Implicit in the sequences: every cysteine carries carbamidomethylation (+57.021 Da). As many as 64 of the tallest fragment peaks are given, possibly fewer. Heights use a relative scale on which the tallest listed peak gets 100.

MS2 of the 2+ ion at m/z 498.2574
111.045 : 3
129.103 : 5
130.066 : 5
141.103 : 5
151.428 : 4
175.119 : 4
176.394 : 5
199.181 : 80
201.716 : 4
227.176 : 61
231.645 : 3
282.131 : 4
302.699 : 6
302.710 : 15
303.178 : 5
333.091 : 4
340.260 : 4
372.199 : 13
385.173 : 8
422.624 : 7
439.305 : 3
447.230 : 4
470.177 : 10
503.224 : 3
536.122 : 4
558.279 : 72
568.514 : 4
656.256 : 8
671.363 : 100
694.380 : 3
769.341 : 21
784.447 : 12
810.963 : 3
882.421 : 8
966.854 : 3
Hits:
1) LLLWS(ph)QR [0.99]
PTMs: phosphorylation on S5 | Molecular formula: C43H71N12O13P | Theoretical neutral mass: 994.5001 Da | Precursor mass error: +0.1 ppm | Share of listed intensity explained: 81% | Cleavages seen: 6 of 6 | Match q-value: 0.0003 | Taxon: Homo sapiens | Observed mass: 994.500 Da | Order not fixed by the main ion series: none
Labelled peaks:
| m/z | ion |
|---|---|
| 175.119 | y1 |
| 303.178 | y2 |
| 470.177 | y3 |
| 656.256 | y4 |
| 769.341 | y5 |
| 385.173 | y5²⁺ |
| 882.421 | y6 |
| 227.176 | b2 |
| 340.260 | b3 |
| 372.199 | y3-H3PO4 |
| 558.279 | y4-H3PO4 |
| 671.363 | y5-H3PO4 |
| 784.447 | y6-H3PO4 |
| 199.181 | a2 |

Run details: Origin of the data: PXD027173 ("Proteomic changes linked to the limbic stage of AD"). The sample was prepared from Homo sapiens. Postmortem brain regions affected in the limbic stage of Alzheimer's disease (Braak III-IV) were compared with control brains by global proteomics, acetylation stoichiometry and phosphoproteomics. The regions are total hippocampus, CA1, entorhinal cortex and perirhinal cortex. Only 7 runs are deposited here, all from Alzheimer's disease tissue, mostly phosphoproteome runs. Sample details: material: brain tissue, hippocampal formation; clinical group: Alzheimer's disease (Braak stage III-IV); extract: Fe(III)-IMAC phosphopeptide enrichment. The peptides result from digestion with trypsin. Run on Q Exactive HF, fragmented with HCD.